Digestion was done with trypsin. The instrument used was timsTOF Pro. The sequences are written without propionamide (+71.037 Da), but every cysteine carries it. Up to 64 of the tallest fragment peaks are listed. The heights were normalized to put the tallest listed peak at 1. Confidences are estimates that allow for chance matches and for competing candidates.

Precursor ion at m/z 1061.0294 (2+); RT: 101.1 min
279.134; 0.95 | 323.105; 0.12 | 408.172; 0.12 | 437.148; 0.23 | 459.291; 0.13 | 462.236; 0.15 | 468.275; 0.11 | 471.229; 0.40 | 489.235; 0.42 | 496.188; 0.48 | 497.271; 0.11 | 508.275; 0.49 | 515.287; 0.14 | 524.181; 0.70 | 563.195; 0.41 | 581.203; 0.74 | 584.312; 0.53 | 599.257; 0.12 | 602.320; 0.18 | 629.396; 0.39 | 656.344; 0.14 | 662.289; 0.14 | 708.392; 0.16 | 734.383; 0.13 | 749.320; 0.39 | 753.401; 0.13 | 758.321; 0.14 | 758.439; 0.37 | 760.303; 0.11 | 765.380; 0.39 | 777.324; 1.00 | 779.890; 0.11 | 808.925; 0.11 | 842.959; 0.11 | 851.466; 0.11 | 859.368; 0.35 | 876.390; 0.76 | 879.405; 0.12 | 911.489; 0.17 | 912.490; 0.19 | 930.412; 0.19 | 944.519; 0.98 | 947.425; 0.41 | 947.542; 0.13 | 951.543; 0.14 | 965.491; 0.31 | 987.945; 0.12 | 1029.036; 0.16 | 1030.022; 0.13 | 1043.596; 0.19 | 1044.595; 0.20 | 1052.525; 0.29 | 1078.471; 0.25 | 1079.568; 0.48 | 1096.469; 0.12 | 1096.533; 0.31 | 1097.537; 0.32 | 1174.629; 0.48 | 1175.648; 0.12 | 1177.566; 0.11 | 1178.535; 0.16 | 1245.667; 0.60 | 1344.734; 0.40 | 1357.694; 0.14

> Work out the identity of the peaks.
[(459.29, "y4"), (629.40, "y6"), (758.44, "y7"), (944.52, "y8"), (1043.60, "y9"), (1174.63, "y10"), (1245.67, "y11"), (1344.73, "y12"), (842.96, "y16++"), (965.49, "y18++"), (323.11, "b2"), (437.15, "b3"), (524.18, "b4"), (581.20, "b5"), (777.32, "b7"), (876.39, "b8"), (947.43, "b9"), (1078.47, "b10"), (563.20, "b5-H2O"), (760.30, "b7-NH3"), (859.37, "b8-NH3"), (930.41, "b9-NH3"), (496.19, "a4"), (1052.53, "prec-NH3++"), (1044.60, "y9 isotope")]

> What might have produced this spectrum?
{"[+27.9949]-YMNSGPVVAMVWEGLNVVK": "fairly high"}

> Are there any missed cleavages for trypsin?
There are none.

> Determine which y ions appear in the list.
y4, y6, y7, y8, y9, y10, y11, y12, y16 and y18.

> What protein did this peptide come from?
Putative nucleoside diphosphate kinase (NME2P1, O60361), residues 52 to 70; it is shared, with other genes numbering 1.